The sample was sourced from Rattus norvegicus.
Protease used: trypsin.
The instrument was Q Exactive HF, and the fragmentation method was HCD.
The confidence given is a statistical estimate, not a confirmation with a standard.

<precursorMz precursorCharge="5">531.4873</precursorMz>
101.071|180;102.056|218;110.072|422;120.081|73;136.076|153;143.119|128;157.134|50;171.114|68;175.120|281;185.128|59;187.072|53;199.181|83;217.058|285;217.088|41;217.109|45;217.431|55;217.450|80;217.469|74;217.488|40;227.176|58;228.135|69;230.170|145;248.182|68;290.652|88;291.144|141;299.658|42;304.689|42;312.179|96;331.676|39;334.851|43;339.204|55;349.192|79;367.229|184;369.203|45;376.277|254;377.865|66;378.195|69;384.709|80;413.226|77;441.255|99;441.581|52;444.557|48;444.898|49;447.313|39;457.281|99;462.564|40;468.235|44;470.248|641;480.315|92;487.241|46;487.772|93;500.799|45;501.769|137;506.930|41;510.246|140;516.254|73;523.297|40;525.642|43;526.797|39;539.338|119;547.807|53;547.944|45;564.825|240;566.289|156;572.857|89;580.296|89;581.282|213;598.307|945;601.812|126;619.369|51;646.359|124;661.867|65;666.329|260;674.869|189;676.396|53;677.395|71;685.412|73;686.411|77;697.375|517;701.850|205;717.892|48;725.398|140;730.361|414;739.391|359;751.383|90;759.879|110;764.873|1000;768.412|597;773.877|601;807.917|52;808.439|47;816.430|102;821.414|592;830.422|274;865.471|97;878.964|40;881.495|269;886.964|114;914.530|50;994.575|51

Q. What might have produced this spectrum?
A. [TMT6plex]-HLQEAGHEAEAGSLLLAVQGTHR (99%)

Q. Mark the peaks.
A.
175.120  y_1+
312.179  y_2+
413.226  y_3+
470.248  y_4+
598.307  y_5+
299.658  y_5++
697.375  y_6+
349.192  y_6++
768.412  y_7+
384.709  y_7++
881.495  y_8+
441.255  y_8++
994.575  y_9+
367.229  b_1+
480.315  b_2+
304.689  b_3++
865.471  b_6+
501.769  b_7++
334.851  b_7+++
566.289  b_8++
377.865  b_8+++
601.812  b_9++
666.329  b_10++
444.557  b_10+++
701.850  b_11++
468.235  b_11+++
730.361  b_12++
487.241  b_12+++
773.877  b_13++
516.254  b_13+++
830.422  b_14++
886.964  b_15++
580.296  y_5-H2O+
581.282  y_5-NH3+
290.652  y_5-H2O++
291.144  y_5-NH3++
751.383  y_7-NH3+
717.892  y_14-NH3++
764.873  b_13-H2O++
821.414  b_14-H2O++
143.119  internal AV-CO
157.134  internal LA-CO
171.114  internal AV
185.128  internal LA
199.181  internal LL-CO
227.176  internal LL
228.135  internal VQ
101.071  immonium Q
102.056  immonium E
110.072  immonium H
230.170  tag ion
378.195  b_8+++ M+1